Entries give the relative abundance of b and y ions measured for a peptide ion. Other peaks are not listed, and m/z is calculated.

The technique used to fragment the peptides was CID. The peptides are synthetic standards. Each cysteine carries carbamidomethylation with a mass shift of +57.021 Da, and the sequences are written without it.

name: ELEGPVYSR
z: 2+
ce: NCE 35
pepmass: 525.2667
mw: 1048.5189
mz: [175.119,243.134,262.151,311.171,339.682,372.177,404.203,425.214,429.198,460.745,621.336,625.319,678.357,788.383,807.400]
ab: [2,6,38,7,5,4,17,100,2,1,35,2,54,2,24]
annotation: ["y_1","b_2","y_2","y_5^2","y_6^2","b_3","y_7^2","y_3","b_4","y_8^2","y_5","b_6","y_6","b_7","y_7"]

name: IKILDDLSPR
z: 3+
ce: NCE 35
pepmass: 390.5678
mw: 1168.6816
mz: [175.119,180.106,236.648,242.186,272.172,292.194,294.161,349.708,351.674,355.270,359.204,406.250,449.766,464.759,468.354,472.288,528.806,583.381,587.315,698.408,702.342,811.492]
ab: [2,4,6,4,37,6,3,22,3,2,100,19,8,10,3,13,28,10,5,24,2,3]
annotation: ["y_1","y_3^2","y_4^2","b_2","y_2","b_5^2","y_5^2","b_6^2","y_6^2","b_3","y_3","b_7^2","b_8^2","y_8^2","b_4","y_4","y_9^2","b_5","y_5","b_6","y_6","b_7"]

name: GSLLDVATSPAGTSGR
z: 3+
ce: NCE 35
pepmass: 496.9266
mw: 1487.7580
mz: [258.145,319.172,323.169,366.685,371.229,417.209,420.220,452.728,477.242,486.256,548.279,559.775,585.324,616.318,645.331,656.361,672.859,757.409,833.411,844.441]
ab: [19,5,52,38,38,43,14,100,57,24,10,48,57,43,24,14,43,14,10,10]
annotation: ["b_3","y_3","y_7^2","y_8^2","b_4","y_9^2","y_4","y_10^2","y_5","b_5","y_6","y_12^2","b_6","y_13^2","y_7","b_7","y_14^2","b_8","y_9","b_9"]

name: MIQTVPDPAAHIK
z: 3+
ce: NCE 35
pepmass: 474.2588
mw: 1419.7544
mz: [245.132,318.695,373.190,424.735,468.293,524.793,539.330,573.307,588.822,636.383,637.832,645.364,751.410,785.386,848.462]
ab: [16,46,10,64,20,21,3,14,100,24,12,15,2,3,14]
annotation: ["b_2","y_6^2","b_3","y_8^2","y_4","y_10^2","y_5","b_5","y_11^2","y_6","b_12^2","y_12^2","y_7","b_7","y_8"]

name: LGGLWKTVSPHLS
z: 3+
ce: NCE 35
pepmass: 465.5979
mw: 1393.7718
mz: [171.113,219.134,228.134,270.642,320.177,328.200,341.218,356.193,370.701,378.724,428.258,434.748,453.246,520.300,527.298,540.278,584.330,588.830,612.840,639.346,641.351,645.372,655.393,740.394,756.440,855.509]
ab: [10,3,8,8,3,3,8,16,5,5,24,14,25,3,44,60,6,30,76,10,100,6,13,10,8,3]
annotation: ["b_2","y_2","b_3","y_5^2","y_6^2","b_6^2","b_4","y_3","y_7^2","b_7^2","b_8^2","y_8^2","y_4","b_10^2","b_5","y_5","y_10^2","b_11^2","y_11^2","y_6","y_12^2","b_12^2","b_6","y_7","b_7","b_8"]

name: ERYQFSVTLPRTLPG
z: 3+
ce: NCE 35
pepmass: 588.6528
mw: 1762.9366
mz: [173.092,320.692,427.758,455.725,506.248,562.790,640.378,739.891,753.462,796.433,854.509,910.442,1011.489]
ab: [3,2,2,5,6,25,42,2,2,100,6,2,2]
annotation: ["y_2","y_6^2","y_8^2","b_7^2","b_8^2","b_9^2","y_6","b_12^2","y_7","b_13^2","y_8","b_7","b_8"]

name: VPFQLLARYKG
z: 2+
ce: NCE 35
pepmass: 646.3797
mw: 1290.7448
mz: [197.128,204.134,344.197,367.198,463.285,472.255,474.785,523.299,544.816,548.319,585.340,594.336,596.846,608.864,698.424,707.420,769.461,820.504,925.562,948.562,1088.625,1095.631,1192.684]
ab: [1,1,3,4,5,8,3,10,7,19,9,19,75,100,4,24,3,19,12,11,13,13,1]
annotation: ["b_2","y_2","b_3","y_3","b_8^2","b_4","y_8^2","y_4","b_9^2","y_9^2","b_5","y_5","y_10^2","b_10^2","b_6","y_6","b_7","y_7","b_8","y_8","b_9","y_9","y_10"]

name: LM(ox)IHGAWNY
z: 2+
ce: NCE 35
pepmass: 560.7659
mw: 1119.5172
mz: [182.081,261.127,296.124,374.211,413.207,470.229,482.203,504.224,511.270,553.241,610.262,639.328,747.321,825.408,860.405,939.451]
ab: [20,5,23,2,13,68,12,1,10,10,5,16,4,100,8,46]
annotation: ["y_1","b_2","y_2","b_3","b_7^2","b_8^2","y_3","y_8^2","b_4","y_4","y_5","b_6","y_6","b_7","y_7","b_8"]

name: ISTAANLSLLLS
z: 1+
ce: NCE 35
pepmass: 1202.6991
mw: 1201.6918
mz: [558.288,645.418,671.372,758.404,759.461,830.498,871.488,984.572,1097.656]
ab: [6,1,7,5,2,1,27,72,100]
annotation: ["b_6","y_6","b_7","b_8","y_7","y_8","b_9","b_10","b_11"]

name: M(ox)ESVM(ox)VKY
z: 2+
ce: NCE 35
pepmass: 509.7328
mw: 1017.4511
mz: [182.081,277.085,278.644,310.176,364.117,409.245,419.196,436.215,463.186,556.280,610.221,655.348,709.290,742.380,837.384,871.423]
ab: [21,37,5,60,16,35,28,2,5,33,19,33,56,100,21,9]
annotation: ["y_1","b_2","y_4^2","y_2","b_3","y_3","b_7^2","y_7^2","b_4","y_4","b_5","y_5","b_6","y_6","b_7","y_7"]

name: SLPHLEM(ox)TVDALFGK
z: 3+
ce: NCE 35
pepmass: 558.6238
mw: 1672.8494
mz: [201.123,204.134,351.203,375.213,412.702,435.235,463.226,464.287,499.255,512.760,535.324,570.274,605.792,620.318,650.351,662.334,677.362,735.869,737.374,749.419,824.397,850.467,925.445]
ab: [9,2,4,2,3,1,7,5,12,23,6,4,3,1,74,4,3,3,100,4,2,3,5]
annotation: ["b_2","y_2","y_3","y_7^2","b_7^2","b_4","b_8^2","y_4","y_9^2","b_9^2","y_5","b_10^2","b_11^2","y_11^2","y_6","b_12^2","b_6","b_13^2","y_13^2","y_7","b_7","y_8","b_8"]

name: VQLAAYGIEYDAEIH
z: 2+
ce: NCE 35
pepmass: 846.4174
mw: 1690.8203
mz: [269.161,341.218,398.203,412.255,438.690,469.241,483.293,584.267,640.793,646.356,703.377,732.854,747.331,796.883,816.461,876.373,945.504,989.457,1046.479,1108.567,1209.542,1223.594,1280.579,1294.631,1351.616,1423.674,1464.701,1536.758]
ab: [1,8,4,7,4,7,12,13,1,28,11,20,32,4,32,57,18,22,100,10,66,7,35,7,25,3,23,4]
annotation: ["y_2","b_3","y_3","b_4","y_7^2","y_4","b_5","y_5","y_11^2","b_6","b_7","y_13^2","y_6","y_14^2","b_8","y_7","b_9","y_8","y_9","b_10","y_10","b_11","y_11","b_12","y_12","b_13","y_13","b_14"]

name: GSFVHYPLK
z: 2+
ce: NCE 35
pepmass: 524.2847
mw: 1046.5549
mz: [260.197,260.660,264.632,292.129,329.190,346.164,357.250,378.724,391.198,394.690,451.232,452.258,495.774,520.313,528.257,657.372,691.320,756.440,788.373,901.457,903.509]
ab: [6,5,2,17,12,4,57,16,11,1,2,82,13,12,6,100,57,42,5,51,11]
annotation: ["y_2","y_4^2","b_5^2","b_3","y_5^2","b_6^2","y_3","y_6^2","b_4","b_7^2","b_8^2","y_7^2","y_8^2","y_4","b_5","y_5","b_6","y_6","b_7","b_8","y_7"]